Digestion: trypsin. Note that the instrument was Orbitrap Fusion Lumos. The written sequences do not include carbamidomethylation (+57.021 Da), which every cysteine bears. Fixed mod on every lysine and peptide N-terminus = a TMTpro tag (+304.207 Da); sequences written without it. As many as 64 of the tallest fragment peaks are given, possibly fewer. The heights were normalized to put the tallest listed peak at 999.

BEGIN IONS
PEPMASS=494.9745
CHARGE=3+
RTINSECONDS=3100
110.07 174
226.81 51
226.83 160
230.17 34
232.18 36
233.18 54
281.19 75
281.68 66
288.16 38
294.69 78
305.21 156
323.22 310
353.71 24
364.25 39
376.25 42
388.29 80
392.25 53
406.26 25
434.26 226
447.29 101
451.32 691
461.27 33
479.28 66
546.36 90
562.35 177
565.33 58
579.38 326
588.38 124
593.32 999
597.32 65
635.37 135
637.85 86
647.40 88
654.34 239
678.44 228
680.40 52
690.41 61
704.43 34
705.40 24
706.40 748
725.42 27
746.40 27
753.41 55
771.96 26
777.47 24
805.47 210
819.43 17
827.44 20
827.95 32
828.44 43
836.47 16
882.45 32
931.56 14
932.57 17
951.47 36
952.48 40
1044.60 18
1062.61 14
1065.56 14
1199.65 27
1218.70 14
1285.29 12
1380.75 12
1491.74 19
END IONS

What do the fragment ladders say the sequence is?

A precursor at m/z 494.9745 with charge 3+ means a neutral mass of 1481.902 Da.

With water plus a proton (19.018) as the starting point, the y ladder from the C-terminus reads:
y1 451.32: +432.30 = K(+304.21)
y2 579.38: +128.06 = Q
y3 678.44: +99.06 = V
From the last y ion to the whole peptide (MH+): 804.47 = an unread stretch

Start at 1.007 (a proton) and follow the b series from the N-terminus:
b1 392.25: +391.24 = S with the terminal +304.21
b2 479.28: +87.03 = S
b3 593.32: +114.04 = N
b4 706.40: +113.08 = L/I
b5 805.47: +99.07 = V
Between the last b ion and the whole peptide (MH+ - H2O): 659.43 = an unread stretch

Matched to SSNLVVQK, 1481.906 Da calc. The ladders do not distinguish L from I.

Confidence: 99%
Ions assigned:
  451.32 y(1)+
  579.38 y(2)+
  678.44 y(3)+
  392.25 b(1)+
  479.28 b(2)+
  593.32 b(3)+
  706.40 b(4)+
  805.47 b(5)+
  562.35 y(2)-NH3+
  281.68 y(2)-NH3++
  461.27 b(2)-H2O+
  364.25 a(1)+
  565.33 a(3)+
  777.47 a(5)+
  305.21 intact tag